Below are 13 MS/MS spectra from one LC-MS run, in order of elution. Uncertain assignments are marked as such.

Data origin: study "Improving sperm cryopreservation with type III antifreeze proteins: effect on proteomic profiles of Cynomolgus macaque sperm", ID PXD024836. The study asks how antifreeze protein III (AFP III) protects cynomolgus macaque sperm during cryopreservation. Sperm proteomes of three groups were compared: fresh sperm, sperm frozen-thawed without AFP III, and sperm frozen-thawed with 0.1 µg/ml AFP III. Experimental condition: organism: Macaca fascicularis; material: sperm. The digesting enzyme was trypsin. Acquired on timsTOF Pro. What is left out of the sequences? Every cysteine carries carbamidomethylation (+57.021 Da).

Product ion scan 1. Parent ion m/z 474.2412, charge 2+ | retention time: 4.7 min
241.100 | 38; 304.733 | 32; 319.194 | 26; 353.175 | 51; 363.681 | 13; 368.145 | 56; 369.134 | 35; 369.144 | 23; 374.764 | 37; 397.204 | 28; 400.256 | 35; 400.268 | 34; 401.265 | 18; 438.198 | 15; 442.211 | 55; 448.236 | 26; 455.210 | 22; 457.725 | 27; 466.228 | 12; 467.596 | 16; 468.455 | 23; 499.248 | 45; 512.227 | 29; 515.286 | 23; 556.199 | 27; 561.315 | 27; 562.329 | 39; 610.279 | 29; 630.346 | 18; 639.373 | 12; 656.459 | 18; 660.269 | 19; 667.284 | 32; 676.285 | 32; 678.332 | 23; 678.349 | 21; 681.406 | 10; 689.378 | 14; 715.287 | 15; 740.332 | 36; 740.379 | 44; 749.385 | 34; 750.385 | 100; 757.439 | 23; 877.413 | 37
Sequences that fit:
#1 QEQLETAK as its M+1 isotope | likely
Neutral mass: 946.468 Da (M+1 peak)
Peaks accounted for:
m/z 319.19: y3
m/z 369.14: b3-NH3
m/z 448.24: y4
m/z 499.25: b4
m/z 561.32: y5
m/z 610.28: b5-H2O
m/z 689.38: y6

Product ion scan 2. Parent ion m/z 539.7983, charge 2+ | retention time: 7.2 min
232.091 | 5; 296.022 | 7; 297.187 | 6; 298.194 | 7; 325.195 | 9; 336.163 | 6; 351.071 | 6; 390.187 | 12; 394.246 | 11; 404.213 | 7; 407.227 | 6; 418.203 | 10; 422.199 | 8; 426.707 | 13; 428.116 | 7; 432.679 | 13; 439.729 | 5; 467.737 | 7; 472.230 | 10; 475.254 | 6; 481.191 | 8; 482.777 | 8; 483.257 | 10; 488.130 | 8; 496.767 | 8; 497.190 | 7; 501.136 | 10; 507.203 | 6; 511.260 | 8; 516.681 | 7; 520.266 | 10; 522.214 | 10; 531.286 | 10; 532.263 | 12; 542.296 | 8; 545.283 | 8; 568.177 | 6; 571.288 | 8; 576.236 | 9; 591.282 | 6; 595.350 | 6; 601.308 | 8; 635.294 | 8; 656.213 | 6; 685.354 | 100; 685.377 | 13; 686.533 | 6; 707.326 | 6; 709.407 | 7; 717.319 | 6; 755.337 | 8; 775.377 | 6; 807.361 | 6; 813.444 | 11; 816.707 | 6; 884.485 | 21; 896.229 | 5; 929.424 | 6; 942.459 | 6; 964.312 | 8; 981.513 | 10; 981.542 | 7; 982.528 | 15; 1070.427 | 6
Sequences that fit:
#1 PPAKPPSTQR | likely
Neutral mass: 1077.582 Da
Peaks accounted for:
m/z 297.19: internal PAK
m/z 394.25: b4
m/z 404.21: y3
m/z 407.23: y7²⁺
m/z 531.29: parent-NH3²⁺
m/z 571.29: y5-NH3
m/z 685.35: y6
m/z 813.44: y7
m/z 884.49: y8
m/z 981.54: y9

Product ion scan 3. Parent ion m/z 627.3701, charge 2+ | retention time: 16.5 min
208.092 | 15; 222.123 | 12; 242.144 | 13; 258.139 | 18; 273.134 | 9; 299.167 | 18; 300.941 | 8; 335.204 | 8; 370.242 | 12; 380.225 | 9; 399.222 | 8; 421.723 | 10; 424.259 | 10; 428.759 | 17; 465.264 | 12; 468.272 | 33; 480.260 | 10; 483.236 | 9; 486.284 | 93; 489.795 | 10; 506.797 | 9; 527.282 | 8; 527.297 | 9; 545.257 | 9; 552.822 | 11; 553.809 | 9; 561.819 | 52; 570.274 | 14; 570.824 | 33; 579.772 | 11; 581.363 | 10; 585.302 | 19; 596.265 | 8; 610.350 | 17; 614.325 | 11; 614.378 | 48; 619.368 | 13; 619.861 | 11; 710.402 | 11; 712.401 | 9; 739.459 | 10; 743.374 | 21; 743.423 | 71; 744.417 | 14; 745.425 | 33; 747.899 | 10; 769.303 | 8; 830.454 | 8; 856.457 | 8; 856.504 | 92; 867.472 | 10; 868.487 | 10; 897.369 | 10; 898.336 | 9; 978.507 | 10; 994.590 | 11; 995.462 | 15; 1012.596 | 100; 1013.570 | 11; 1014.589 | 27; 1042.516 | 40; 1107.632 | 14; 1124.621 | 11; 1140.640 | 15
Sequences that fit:
#1 LQGVLEKPLEK | confident
PTMs: none | Neutral mass: 1252.726 Da
Peaks accounted for:
m/z 242.14: b2
m/z 258.14: y2-H2O
m/z 299.17: b3
m/z 380.23: b4-H2O
m/z 424.26: b8-H2O²⁺
m/z 428.76: y7²⁺
m/z 468.27: y4-H2O
m/z 486.28: y4
m/z 489.80: b9²⁺
m/z 506.80: y9²⁺
m/z 561.82: y10-H2O²⁺
m/z 570.82: y10²⁺
m/z 614.38: y5
m/z 743.42: y6
m/z 856.50: y7
m/z 994.59: y9-H2O
m/z 1012.60: y9
m/z 1107.63: b10
m/z 1140.64: y10

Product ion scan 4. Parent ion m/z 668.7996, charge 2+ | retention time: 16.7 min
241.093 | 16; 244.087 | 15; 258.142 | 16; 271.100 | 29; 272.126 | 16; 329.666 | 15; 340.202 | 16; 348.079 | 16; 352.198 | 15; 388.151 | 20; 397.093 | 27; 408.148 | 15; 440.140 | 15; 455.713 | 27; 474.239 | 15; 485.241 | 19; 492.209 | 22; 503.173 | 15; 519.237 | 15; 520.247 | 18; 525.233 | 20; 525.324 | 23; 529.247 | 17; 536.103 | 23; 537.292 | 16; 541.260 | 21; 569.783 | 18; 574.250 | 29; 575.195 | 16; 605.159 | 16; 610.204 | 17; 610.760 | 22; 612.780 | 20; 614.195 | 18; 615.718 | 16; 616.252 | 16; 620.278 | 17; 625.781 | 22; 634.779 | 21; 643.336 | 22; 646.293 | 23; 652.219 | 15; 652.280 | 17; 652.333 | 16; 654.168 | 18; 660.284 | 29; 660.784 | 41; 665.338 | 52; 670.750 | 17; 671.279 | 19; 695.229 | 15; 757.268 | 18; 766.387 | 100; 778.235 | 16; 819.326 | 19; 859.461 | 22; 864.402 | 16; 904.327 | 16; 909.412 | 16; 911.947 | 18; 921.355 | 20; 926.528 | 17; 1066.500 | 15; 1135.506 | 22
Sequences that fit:
#1 NSS(-18.01)NDATFEIEK | unlikely
#2 NSSND(-18.01)ATFEIEK | unlikely
These differ only in where the modification sits.
Neutral mass: 1335.585 Da
Peaks accounted for (first sequence):
m/z 258.14: y2-H2O
m/z 271.10: b3
m/z 519.24: internal FEIE
m/z 525.23: y9-NH3²⁺
m/z 660.28: parent-NH3²⁺
m/z 660.78: parent-NH3²⁺+i
m/z 665.34: y5
m/z 766.39: y6
m/z 819.33: b8
m/z 1066.50: y9
m/z 1135.51: y10

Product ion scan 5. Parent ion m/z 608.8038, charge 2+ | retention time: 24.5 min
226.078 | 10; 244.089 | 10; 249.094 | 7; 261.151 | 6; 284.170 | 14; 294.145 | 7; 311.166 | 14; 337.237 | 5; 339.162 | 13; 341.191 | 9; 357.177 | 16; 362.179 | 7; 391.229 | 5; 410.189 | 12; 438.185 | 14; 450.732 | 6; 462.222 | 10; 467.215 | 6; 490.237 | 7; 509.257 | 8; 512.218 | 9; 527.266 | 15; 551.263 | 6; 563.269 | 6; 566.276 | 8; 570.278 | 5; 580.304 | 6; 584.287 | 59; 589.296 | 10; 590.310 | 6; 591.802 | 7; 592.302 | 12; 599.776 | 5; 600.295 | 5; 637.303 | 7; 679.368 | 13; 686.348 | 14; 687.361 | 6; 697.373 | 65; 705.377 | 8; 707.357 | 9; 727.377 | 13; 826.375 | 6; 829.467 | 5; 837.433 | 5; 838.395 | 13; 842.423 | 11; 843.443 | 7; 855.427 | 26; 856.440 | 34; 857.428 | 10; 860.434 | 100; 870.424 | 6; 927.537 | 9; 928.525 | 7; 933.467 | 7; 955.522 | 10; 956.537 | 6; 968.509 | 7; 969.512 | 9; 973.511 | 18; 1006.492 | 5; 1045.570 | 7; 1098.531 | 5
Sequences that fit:
#1 ENIYIGWGHK | confident
PTMs: none | Neutral mass: 1215.593 Da
Peaks accounted for:
m/z 226.08: b2-H2O
m/z 244.09: b2
m/z 284.17: y2
m/z 339.16: b3-H2O
m/z 341.19: y3
m/z 357.18: b3
m/z 438.19: internal GWGH
m/z 509.26: y4-H2O
m/z 527.27: y4
m/z 584.29: y5
m/z 600.30: parent-NH3²⁺
m/z 697.37: y6
m/z 860.43: y7
m/z 973.51: y8

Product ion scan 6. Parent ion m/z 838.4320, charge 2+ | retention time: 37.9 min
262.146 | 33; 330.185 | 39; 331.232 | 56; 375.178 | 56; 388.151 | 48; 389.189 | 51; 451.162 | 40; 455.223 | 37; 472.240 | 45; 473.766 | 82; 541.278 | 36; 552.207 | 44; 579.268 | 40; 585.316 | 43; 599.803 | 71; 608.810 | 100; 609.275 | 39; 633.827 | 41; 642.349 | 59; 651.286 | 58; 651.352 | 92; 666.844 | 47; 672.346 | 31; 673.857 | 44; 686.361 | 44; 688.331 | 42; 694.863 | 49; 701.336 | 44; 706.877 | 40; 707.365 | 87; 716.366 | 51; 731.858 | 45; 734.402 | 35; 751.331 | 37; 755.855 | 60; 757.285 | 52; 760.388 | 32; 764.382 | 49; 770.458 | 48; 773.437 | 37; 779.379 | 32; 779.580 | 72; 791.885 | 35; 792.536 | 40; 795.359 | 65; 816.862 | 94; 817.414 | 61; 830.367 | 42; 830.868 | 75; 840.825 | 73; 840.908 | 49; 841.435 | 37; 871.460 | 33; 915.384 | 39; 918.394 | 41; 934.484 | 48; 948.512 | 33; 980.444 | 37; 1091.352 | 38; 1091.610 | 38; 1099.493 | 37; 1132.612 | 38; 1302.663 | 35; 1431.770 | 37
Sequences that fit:
#1 SSLSPLTQQIKDSTK(+43.01) | unlikely
Neutral mass: 1674.849 Da
Peaks accounted for:
m/z 375.18: b4
m/z 472.24: b5
m/z 585.32: b6
m/z 642.35: y11-H2O²⁺
m/z 651.35: y11²⁺
m/z 686.36: b7
m/z 694.86: y12²⁺
m/z 734.40: y6

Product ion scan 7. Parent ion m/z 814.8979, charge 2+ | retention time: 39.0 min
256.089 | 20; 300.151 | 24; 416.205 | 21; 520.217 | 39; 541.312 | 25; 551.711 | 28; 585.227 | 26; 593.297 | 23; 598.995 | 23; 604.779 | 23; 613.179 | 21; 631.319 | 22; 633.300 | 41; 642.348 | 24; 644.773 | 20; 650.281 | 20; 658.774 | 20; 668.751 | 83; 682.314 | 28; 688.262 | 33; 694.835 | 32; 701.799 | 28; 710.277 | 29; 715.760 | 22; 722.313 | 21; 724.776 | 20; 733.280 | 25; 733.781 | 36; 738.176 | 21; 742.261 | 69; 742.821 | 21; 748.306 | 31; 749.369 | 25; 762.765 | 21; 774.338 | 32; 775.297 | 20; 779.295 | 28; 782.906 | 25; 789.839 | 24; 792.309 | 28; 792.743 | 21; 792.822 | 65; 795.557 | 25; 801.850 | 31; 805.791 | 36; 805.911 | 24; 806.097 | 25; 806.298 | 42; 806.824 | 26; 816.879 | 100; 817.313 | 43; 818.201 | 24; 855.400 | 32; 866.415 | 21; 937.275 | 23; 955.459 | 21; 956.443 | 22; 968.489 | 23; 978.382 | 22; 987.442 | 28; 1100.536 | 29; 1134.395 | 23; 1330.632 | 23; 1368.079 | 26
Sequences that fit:
#1 DALTQINVHYGGVQN | unlikely
Neutral mass: 1627.781 Da
Peaks accounted for:
m/z 300.15: b3
m/z 642.35: b6
m/z 774.34: y7
m/z 805.91: parent-H2O²⁺
m/z 1100.54: y10

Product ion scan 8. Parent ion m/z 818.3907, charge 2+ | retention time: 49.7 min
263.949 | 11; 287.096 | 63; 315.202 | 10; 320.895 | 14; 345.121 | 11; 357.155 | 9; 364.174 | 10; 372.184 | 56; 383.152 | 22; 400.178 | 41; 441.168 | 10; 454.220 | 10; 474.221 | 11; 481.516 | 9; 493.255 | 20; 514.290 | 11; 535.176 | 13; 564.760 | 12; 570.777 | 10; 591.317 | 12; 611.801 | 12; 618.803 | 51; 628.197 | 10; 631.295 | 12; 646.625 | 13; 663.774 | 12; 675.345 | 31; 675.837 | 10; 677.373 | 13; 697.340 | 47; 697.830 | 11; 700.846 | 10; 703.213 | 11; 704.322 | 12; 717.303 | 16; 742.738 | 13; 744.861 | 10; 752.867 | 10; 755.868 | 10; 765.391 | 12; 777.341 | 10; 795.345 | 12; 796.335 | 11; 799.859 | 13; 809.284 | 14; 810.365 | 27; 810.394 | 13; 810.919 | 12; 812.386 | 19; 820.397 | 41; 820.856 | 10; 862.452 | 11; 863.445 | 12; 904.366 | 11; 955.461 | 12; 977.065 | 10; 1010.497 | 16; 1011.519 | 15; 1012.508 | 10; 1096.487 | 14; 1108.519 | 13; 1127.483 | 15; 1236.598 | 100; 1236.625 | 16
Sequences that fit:
#1 N(+0.98)GNLPEFGEAISTASK | possible
#2 NGN(+0.98)LPEFGEAISTASK | unlikely
These differ only in where the modification sits.
Neutral mass: 1634.767 Da
Peaks accounted for (first sequence):
m/z 287.10: b3
m/z 372.18: a4
m/z 383.15: b4-NH3
m/z 400.18: b4
m/z 493.26: y5
m/z 618.80: y12²⁺
m/z 675.35: y13²⁺
m/z 677.37: y7
m/z 863.45: y9
m/z 1010.50: y10
m/z 1236.60: y12

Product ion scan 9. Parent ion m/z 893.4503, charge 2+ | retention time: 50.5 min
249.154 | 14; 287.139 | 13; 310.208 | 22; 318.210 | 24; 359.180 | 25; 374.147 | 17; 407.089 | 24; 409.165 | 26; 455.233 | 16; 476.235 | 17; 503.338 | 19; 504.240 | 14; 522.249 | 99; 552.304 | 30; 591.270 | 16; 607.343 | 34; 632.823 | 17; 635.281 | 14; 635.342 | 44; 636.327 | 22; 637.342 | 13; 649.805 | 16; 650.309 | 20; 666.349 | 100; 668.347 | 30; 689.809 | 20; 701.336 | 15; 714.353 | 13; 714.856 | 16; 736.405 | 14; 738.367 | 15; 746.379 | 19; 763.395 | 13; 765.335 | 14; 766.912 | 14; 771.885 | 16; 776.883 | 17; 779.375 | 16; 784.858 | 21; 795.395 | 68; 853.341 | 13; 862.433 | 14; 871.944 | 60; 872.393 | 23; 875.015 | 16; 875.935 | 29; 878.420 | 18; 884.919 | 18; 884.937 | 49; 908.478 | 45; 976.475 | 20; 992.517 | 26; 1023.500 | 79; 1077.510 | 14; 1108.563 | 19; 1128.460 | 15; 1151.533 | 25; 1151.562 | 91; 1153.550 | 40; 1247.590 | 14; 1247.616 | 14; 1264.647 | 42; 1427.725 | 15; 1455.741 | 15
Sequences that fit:
#1 ISSAYLQDIENAYK(+43.01)K | likely
#2 ISSAYLQDIENAYKK(+43.01) | unlikely
These differ only in where the modification sits.
Neutral mass: 1784.886 Da
Peaks accounted for (first sequence):
m/z 318.21: y2
m/z 504.24: b5-H2O
m/z 522.25: b5
m/z 552.30: y4
m/z 607.34: a6
m/z 632.82: y10²⁺
m/z 635.34: b6
m/z 666.35: y5
m/z 714.35: y11²⁺
m/z 714.86: y11²⁺+i
m/z 746.38: b7-NH3
m/z 763.40: b7
m/z 795.40: y6
m/z 878.42: b8
m/z 884.94: parent-NH3²⁺
m/z 908.48: y7
m/z 1023.50: y8
m/z 1151.56: y9
m/z 1247.62: y10-NH3
m/z 1264.65: y10
m/z 1427.73: y11

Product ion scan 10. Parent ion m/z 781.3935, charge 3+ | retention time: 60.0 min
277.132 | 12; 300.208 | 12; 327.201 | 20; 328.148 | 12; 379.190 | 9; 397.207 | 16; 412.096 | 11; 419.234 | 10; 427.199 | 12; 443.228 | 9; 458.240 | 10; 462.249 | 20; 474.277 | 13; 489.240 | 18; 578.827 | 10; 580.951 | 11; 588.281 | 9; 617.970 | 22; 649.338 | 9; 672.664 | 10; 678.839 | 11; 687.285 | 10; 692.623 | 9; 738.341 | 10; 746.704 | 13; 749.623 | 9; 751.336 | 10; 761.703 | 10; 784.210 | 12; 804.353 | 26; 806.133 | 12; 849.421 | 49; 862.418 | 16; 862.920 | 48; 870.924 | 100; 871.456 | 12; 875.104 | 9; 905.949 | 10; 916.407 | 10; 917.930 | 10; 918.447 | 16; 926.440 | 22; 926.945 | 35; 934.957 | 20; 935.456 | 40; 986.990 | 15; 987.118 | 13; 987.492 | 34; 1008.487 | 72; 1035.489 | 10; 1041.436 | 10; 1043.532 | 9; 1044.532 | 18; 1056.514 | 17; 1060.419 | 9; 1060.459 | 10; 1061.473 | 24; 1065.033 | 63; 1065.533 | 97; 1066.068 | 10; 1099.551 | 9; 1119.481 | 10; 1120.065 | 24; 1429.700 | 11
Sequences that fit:
#1 NVIFQPVAELK(+43.01)QQTDFEHR | unlikely
Neutral mass: 2341.159 Da
Peaks accounted for:
m/z 327.20: b3
m/z 588.28: y4
m/z 672.66: y16³⁺
m/z 804.35: y6
m/z 862.42: y14-NH3²⁺
m/z 870.92: y14²⁺
m/z 926.44: y15-NH3²⁺
m/z 926.95: y15-NH3²⁺+i
m/z 934.96: y15²⁺
m/z 935.46: y15²⁺+i
m/z 1008.49: y16²⁺
m/z 1056.51: y17-NH3²⁺
m/z 1060.46: y8
m/z 1065.03: y17²⁺
m/z 1065.53: y17²⁺+i

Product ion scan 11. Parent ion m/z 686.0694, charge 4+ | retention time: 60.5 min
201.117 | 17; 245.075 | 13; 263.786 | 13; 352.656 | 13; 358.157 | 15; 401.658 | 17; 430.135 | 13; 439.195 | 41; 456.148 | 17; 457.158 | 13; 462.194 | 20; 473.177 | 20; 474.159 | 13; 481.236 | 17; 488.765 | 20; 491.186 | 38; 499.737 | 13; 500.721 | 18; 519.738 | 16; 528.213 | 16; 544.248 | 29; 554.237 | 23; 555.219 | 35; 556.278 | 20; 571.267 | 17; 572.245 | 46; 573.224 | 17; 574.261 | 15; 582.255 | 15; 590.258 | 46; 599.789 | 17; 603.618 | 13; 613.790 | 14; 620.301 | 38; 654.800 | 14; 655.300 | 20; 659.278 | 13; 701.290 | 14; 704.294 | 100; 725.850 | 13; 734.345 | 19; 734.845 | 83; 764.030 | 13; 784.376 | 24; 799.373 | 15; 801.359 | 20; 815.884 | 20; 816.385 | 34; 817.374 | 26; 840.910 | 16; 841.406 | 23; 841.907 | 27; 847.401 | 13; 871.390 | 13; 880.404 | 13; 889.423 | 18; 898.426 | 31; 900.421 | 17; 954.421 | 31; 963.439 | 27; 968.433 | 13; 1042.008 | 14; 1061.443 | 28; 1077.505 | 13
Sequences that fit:
#1 QCTTVNLEDLVVAHHEMGHIQYF | probable
PTMs: only the fixed ones | Neutral mass: 2740.248 Da
Peaks accounted for:
m/z 358.16: internal LED
m/z 439.20: y3-H2O
m/z 462.19: internal CTTV
m/z 473.18: b4-H2O
m/z 474.16: b4-NH3
m/z 491.19: b4
m/z 572.25: b5-H2O
m/z 573.22: b5-NH3
m/z 590.26: b5
m/z 704.29: b6
m/z 734.85: y12²⁺
m/z 784.38: y13²⁺
m/z 799.37: b7-H2O
m/z 817.37: b7
m/z 840.91: y14²⁺
m/z 841.41: y14²⁺+i
m/z 841.91: y14²⁺+2i
m/z 889.42: y15-H2O²⁺
m/z 898.43: y15²⁺
m/z 954.42: y16-NH3²⁺
m/z 1061.44: b9
m/z 1077.51: b19-H2O²⁺

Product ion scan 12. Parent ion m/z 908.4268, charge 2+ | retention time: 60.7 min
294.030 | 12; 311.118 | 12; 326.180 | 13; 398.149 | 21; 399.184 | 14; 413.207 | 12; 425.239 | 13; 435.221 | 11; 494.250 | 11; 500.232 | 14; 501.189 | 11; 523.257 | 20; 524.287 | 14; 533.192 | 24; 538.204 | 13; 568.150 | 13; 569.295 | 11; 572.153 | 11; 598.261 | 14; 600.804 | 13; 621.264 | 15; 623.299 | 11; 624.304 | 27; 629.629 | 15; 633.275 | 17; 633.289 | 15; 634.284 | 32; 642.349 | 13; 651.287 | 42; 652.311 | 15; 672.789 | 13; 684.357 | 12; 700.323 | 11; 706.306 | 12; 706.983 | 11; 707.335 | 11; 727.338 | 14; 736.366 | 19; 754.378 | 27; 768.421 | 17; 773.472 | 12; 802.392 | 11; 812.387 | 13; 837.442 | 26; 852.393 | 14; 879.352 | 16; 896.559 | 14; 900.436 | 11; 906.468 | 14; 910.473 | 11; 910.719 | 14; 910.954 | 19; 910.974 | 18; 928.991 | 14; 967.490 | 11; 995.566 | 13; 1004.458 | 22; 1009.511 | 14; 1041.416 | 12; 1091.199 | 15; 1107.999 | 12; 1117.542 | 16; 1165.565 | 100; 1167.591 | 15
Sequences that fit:
#1 YESSALPAGQLTSLSEY | probable
PTMs: none | Neutral mass: 1814.839 Da
Peaks accounted for:
m/z 311.12: y2
m/z 398.15: y3
m/z 538.20: b5
m/z 598.26: y5
m/z 633.29: b6-H2O
m/z 651.29: b6
m/z 812.39: y7
m/z 1004.46: b10
m/z 1117.54: b11
m/z 1165.57: y11

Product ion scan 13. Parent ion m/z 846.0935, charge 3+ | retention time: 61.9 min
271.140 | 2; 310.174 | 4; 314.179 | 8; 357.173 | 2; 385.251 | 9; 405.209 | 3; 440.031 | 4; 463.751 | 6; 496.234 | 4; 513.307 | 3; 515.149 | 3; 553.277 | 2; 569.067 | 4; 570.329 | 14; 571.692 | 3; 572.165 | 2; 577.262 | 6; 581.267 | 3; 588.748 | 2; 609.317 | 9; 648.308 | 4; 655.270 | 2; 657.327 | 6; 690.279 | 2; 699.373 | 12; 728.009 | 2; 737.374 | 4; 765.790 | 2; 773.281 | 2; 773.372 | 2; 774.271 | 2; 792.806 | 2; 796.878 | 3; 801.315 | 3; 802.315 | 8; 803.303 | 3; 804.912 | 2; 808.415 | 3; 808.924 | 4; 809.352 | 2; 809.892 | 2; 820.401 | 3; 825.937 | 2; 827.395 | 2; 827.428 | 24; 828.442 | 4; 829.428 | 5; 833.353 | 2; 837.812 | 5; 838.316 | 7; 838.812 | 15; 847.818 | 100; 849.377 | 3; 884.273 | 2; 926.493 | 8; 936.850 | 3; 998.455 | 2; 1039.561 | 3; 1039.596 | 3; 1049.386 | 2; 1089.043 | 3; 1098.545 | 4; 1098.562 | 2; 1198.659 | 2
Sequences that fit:
#1 GGAGVPAFYTPTGYGTLVQEGGAPIR | probable
PTMs: none | Neutral mass: 2535.259 Da
Peaks accounted for:
m/z 357.17: internal VQE
m/z 385.25: y3
m/z 405.21: y8-H2O²⁺
m/z 463.75: y9²⁺
m/z 513.31: y5
m/z 570.33: y6
m/z 657.33: b8
m/z 699.37: y7
m/z 808.42: y16²⁺
m/z 808.92: y16²⁺+i
m/z 827.43: y8
m/z 926.49: y9
m/z 1089.04: y21-H2O²⁺